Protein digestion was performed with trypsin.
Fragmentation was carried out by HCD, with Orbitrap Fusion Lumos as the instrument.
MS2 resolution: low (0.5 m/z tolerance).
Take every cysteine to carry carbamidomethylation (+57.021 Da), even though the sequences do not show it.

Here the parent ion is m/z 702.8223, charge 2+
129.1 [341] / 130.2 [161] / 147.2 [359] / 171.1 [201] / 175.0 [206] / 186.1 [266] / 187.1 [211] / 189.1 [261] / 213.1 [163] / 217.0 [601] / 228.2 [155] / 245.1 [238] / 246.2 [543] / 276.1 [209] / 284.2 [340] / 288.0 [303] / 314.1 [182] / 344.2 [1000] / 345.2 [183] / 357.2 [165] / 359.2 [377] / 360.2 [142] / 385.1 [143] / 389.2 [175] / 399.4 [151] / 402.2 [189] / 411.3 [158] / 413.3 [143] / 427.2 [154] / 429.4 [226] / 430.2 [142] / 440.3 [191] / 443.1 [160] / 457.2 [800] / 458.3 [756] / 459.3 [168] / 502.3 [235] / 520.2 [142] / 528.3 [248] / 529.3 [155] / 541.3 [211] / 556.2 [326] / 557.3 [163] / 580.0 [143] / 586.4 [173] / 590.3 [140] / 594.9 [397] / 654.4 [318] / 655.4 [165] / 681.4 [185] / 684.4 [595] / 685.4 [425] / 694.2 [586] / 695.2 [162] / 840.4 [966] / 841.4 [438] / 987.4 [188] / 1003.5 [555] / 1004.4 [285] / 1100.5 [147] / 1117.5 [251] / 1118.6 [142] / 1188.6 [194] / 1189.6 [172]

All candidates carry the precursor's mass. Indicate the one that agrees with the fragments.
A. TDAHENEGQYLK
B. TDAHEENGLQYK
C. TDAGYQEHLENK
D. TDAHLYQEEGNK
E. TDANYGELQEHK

Pick E, TDANYGELQEHK. Looking at matched b and y ions, we get 8 for A, 8 for B, 8 for C, 6 for D and 14 for E.

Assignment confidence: 99%
Fragment annotation: y7 = 840.4, b2 = 217.0, precursor-H2O++ = 694.2, y8 = 1003.5, y7 13C = 841.4, y10++ = 594.9, y1 = 147.2, y1-H2O = 129.1, y2 = 284.2, y5 = 654.4, b3 = 288.0, y8 13C = 1004.4, a2 = 189.1, y9 = 1117.5, y8++ = 502.3, y4 = 541.3, y10 = 1188.6, b4 = 402.2, y10 13C = 1189.6, y5 13C = 655.4, y3 = 413.3, b4-NH3 = 385.1, y9 13C = 1118.6